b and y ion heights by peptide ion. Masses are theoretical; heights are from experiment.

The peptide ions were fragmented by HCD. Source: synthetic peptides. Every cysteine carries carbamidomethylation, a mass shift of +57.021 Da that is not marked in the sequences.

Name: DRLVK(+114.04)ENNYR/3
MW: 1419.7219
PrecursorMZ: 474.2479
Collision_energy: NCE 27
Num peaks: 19
175.119 90 y1
272.135 100 b2
283.638 20 y4++
338.182 240 y2
348.159 10 y5++
363.716 100 b5++
385.219 290 b3
428.238 80 b6++
452.225 480 y3
469.228 280 y6++
484.288 999 b4
518.762 40 y7++
542.281 20 b8++
566.268 679 y4
623.812 10 b9++
695.311 659 y5
726.426 90 b5
855.468 60 b6
937.449 100 y6

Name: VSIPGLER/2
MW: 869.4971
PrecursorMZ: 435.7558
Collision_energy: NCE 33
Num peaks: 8
175.119 120 y1
187.108 100 b2
286.164 230 y5++
417.246 20 y3
474.267 130 y4
571.320 999 y5
684.404 80 y6
771.436 140 y7

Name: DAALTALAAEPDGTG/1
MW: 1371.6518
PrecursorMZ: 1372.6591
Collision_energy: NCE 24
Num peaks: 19
258.108 10 b3
371.193 30 b4
446.188 270 y5
472.240 60 b5
543.277 250 b6
575.231 160 y6
646.268 80 y7
656.361 490 b7
717.305 160 y8
727.398 759 b8
798.436 829 b9
830.389 110 y9
901.426 50 y10
927.478 999 b10
1002.474 30 y11
1024.531 10 b11
1115.558 10 y12
1196.579 10 b13
1297.627 90 b14

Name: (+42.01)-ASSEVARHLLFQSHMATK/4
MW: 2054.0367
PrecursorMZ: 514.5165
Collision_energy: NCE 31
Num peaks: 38
147.113 120 y1
201.087 100 b2
248.160 100 y2
288.119 20 b3
294.152 20 y5++
319.198 90 y3
337.668 10 y6++
401.697 40 y7++
417.162 20 b4
438.233 20 y11+++
450.238 150 y4
475.232 140 y8++
490.266 30 y12+++
513.945 160 y13+++
531.774 120 y9++
535.943 40 b14+++
546.968 230 y14+++
553.801 20 b10++
579.623 20 b15+++
587.297 90 y5
588.316 100 y10++
589.982 260 y15+++
603.302 30 b16+++
618.993 370 y16+++
636.984 60 b17+++
648.004 999 y17+++
656.845 30 y11++
674.329 210 y6
734.896 40 y12++
743.368 40 b7
770.414 120 y13++
802.388 140 y7
819.948 150 y14++
880.427 70 b8
884.470 90 y15++
904.449 20 b16++
949.456 230 y8
1062.540 100 y9

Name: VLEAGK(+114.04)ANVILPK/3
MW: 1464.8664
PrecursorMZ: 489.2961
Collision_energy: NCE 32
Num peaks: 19
147.113 90 y1
213.160 270 b2
244.166 999 y2
342.202 40 b3
357.250 270 y3
413.239 10 b4
470.334 130 y4
498.814 60 y8++
527.324 60 y9++
562.843 70 y10++
569.402 70 y5
627.364 40 y11++
683.445 120 y6
683.906 20 y12++
754.482 250 y7
783.436 10 b7
897.479 50 b8
1053.641 50 y9
1124.679 40 y10